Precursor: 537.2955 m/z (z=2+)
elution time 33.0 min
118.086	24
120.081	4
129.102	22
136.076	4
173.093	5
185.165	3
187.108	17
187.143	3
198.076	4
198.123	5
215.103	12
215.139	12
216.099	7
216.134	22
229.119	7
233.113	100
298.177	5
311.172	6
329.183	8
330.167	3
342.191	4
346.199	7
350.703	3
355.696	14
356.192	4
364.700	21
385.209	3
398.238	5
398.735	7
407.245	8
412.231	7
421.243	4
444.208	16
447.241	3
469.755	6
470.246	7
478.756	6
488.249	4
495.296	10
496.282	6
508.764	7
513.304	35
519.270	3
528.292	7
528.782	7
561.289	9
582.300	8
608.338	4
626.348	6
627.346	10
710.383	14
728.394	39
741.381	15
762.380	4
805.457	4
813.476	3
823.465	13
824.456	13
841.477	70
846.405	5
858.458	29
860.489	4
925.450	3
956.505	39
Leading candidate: KSPSINTIDV, probability 0.99
Error: +0.0 ppm | Explained intensity: 79% | Neutral mass: 1072.576 Da
Peak annotations: 118.086 y1; 187.143 internal-TI-CO; 198.123 b2-H2O; 215.103 y2-H2O; 215.139 internal-TI; 216.099 internal-NT; 216.134 b2; 229.119 internal-ID; 233.113 y2; 298.177 internal-PSI; 311.172 internal-INT-H2O; 329.183 internal-INT; 330.167 internal-TID; 346.199 y3; 355.696 b7-H2O++; 364.700 b7++; 385.209 internal-SPSI; 421.243 b8++; 444.208 internal-NTID; 447.241 y4; 469.755 b9-H2O++; 470.246 b9-NH3++; 478.756 b9++; 495.296 b5-H2O; 496.282 b5-NH3; 513.304 b5; 528.292 p-H2O++; 528.782 p-NH3++; 561.289 y5; 626.348 internal-PSINTI; 627.346 b6; 710.383 b7-H2O; 728.394 b7; 823.465 b8-H2O; 824.456 b8-NH3; 841.477 b8; 858.458 y8; 956.505 b9

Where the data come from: Sample details: run type: standard. Peptide fragmentation: HCD. Material: synthetic peptides.